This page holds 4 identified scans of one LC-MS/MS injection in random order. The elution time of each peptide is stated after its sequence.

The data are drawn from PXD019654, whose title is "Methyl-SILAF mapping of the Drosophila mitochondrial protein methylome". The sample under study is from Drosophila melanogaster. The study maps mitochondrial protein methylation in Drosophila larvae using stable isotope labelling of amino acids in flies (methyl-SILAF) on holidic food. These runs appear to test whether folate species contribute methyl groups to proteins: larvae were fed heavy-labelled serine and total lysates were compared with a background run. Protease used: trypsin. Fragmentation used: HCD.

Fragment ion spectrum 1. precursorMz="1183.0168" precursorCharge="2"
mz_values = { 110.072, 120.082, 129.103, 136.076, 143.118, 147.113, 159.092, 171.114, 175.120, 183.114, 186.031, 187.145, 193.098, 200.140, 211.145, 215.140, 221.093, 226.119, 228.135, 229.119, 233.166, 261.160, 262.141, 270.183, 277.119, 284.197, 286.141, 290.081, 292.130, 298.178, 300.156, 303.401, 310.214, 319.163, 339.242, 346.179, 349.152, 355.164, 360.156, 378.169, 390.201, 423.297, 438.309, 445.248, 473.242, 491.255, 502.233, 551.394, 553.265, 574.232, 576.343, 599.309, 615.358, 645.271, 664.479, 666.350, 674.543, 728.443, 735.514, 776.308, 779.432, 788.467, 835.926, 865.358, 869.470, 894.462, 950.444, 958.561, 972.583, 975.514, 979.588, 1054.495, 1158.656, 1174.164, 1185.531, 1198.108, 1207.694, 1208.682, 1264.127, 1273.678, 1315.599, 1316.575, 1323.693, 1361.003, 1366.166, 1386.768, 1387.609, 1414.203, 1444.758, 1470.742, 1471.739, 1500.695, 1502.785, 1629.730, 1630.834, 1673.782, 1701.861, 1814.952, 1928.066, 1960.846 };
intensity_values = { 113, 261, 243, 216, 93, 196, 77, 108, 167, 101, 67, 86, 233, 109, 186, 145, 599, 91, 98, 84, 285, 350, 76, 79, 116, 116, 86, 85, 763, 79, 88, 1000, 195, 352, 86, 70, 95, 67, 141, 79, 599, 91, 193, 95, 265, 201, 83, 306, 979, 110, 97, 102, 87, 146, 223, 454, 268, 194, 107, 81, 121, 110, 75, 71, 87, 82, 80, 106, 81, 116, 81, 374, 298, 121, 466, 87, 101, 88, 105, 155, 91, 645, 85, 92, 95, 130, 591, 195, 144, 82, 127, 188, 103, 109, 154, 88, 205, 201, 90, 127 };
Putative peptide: GYALGGGC(cam)ELAMMC(cam)DIIYAGDK
Match confidence: good, 90%
Interpreted peaks: 129.103 -> y1-H2O+, 136.076 -> Imm-Y, 147.113 -> y1+, 193.098 -> a2+, 221.093 -> b2+, 228.135 -> int. LGG, 262.141 -> y2+, 292.130 -> b3+, 319.163 -> y3+, 390.201 -> y4+, 502.233 -> int. C(cam)DII, 553.265 -> y5+, 666.350 -> y6+, 779.432 -> y7+, 865.358 -> b9+, 894.462 -> y8+, 1054.495 -> y9+, 1185.531 -> y10+, 1316.575 -> y11+, 1387.609 -> y12+, 1500.695 -> y13+, 1629.730 -> y14+, 1960.846 -> y18+
RT (min): 139.3

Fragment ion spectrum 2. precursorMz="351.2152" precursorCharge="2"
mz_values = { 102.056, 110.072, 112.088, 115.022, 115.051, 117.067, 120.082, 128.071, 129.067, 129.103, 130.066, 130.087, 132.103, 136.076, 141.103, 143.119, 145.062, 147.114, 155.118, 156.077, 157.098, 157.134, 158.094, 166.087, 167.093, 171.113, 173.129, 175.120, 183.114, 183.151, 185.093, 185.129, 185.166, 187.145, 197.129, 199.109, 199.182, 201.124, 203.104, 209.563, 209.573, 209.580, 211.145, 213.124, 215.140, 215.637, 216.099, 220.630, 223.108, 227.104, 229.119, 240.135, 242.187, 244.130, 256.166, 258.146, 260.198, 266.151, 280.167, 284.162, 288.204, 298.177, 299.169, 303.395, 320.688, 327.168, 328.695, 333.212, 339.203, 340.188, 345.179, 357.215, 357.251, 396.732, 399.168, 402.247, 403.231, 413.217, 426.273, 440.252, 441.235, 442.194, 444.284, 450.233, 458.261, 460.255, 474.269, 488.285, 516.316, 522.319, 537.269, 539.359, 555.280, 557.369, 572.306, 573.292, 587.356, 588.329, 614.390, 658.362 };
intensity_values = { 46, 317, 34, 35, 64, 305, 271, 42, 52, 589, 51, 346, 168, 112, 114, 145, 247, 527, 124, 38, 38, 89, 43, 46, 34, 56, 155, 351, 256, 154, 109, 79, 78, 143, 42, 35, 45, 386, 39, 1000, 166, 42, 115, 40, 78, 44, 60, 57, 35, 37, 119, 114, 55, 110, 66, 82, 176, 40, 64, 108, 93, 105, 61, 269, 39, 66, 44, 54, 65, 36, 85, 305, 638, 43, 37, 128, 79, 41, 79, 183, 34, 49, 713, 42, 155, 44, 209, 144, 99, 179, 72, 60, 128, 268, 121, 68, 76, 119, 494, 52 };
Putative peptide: SGLSPLK
Match confidence: firm, 99%
Interpreted peaks: 117.067 -> a2+, 129.103 -> y1-H2O+, 130.087 -> y1-NH3+, 145.062 -> b2+, 147.114 -> y1+, 240.135 -> b3-H2O+, 242.187 -> y2-H2O+, 258.146 -> b3+, 260.198 -> y2+, 280.167 -> int. LSP-H2O, 298.177 -> int. LSP, 327.168 -> b4-H2O+, 345.179 -> b4+, 357.251 -> y3+, 426.273 -> y4-H2O+, 444.284 -> y4+, 539.359 -> y5-H2O+, 557.369 -> y5+, 614.390 -> y6+
RT (min): 63.3

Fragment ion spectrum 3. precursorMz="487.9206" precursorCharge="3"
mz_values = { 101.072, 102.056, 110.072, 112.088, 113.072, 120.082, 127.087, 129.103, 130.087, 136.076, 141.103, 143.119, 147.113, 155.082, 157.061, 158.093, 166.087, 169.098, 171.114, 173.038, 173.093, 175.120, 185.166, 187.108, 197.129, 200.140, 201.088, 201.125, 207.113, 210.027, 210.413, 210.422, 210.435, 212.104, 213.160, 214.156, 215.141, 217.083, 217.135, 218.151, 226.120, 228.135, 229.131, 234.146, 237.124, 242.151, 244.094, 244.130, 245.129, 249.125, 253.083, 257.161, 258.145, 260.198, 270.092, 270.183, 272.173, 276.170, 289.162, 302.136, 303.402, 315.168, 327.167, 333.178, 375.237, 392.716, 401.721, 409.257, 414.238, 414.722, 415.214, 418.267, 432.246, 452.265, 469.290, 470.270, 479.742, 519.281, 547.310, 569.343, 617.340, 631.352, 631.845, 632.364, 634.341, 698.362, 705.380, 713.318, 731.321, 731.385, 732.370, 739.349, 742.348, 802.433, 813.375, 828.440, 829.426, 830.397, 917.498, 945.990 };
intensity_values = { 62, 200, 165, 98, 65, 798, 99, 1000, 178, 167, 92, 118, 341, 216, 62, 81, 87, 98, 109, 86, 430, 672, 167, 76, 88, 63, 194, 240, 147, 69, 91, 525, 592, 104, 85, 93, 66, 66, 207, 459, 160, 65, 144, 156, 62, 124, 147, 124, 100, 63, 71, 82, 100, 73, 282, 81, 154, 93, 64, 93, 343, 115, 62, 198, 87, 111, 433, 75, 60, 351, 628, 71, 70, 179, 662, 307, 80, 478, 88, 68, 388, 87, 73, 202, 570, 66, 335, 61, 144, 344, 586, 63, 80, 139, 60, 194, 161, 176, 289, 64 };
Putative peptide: AETDKGEVISVDAK
Match confidence: firm, 99%
Interpreted peaks: 102.056 -> Imm-E, 129.103 -> y1-H2O+, 130.087 -> y1-NH3+, 147.113 -> y1+, 173.093 -> a2+, 200.140 -> y2-H2O+, 201.088 -> b2+, 201.125 -> y2-NH3+, 218.151 -> y2+, 302.136 -> b3+, 315.168 -> y3-H2O+, 333.178 -> y3+, 414.238 -> y4-H2O+, 432.246 -> y4+, 519.281 -> y5+, 632.364 -> y6+, 713.318 -> b7-H2O+, 731.321 -> b7+, 830.397 -> b8+, 917.498 -> y9+
RT (min): 61.4

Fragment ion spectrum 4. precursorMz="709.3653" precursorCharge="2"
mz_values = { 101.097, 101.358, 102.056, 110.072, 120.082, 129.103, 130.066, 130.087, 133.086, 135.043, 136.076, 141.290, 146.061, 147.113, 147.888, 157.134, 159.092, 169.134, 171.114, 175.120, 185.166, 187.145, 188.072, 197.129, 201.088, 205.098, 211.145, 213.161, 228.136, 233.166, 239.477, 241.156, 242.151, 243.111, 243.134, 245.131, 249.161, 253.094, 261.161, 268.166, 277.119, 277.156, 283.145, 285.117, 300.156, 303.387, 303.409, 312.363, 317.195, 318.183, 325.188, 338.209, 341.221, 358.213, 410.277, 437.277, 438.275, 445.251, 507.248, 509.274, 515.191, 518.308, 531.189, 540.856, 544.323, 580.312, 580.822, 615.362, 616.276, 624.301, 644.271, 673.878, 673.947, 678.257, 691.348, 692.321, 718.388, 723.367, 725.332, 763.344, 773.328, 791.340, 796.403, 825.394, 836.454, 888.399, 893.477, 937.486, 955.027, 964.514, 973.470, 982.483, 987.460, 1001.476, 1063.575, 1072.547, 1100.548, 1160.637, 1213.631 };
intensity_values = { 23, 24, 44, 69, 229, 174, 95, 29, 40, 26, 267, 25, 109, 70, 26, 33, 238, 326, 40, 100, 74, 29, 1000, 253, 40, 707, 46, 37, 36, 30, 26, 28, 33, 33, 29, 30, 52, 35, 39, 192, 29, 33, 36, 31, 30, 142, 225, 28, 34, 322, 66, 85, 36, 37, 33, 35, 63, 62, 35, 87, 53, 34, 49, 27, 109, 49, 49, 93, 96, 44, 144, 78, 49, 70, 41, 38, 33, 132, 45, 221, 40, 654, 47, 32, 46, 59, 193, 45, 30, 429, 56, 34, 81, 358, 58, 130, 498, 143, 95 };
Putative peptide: LYDDHFPLVIW
Match confidence: firm, 98%
Interpreted peaks: 110.072 -> Imm-H, 120.082 -> Imm-F, 136.076 -> Imm-Y, 159.092 -> Imm-W, 205.098 -> y1+, 249.161 -> a2+, 277.156 -> b2+, 318.183 -> y2+, 358.213 -> int. FPL, 515.191 -> int. DDHF, 531.189 -> int. YDDH, 616.276 -> a5+, 644.271 -> b5+, 763.344 -> a6+, 773.328 -> b6-H2O+, 791.340 -> b6+, 888.399 -> b7+, 1001.476 -> b8+, 1072.547 -> a9+, 1100.548 -> b9+, 1213.631 -> b10+
RT (min): 141.7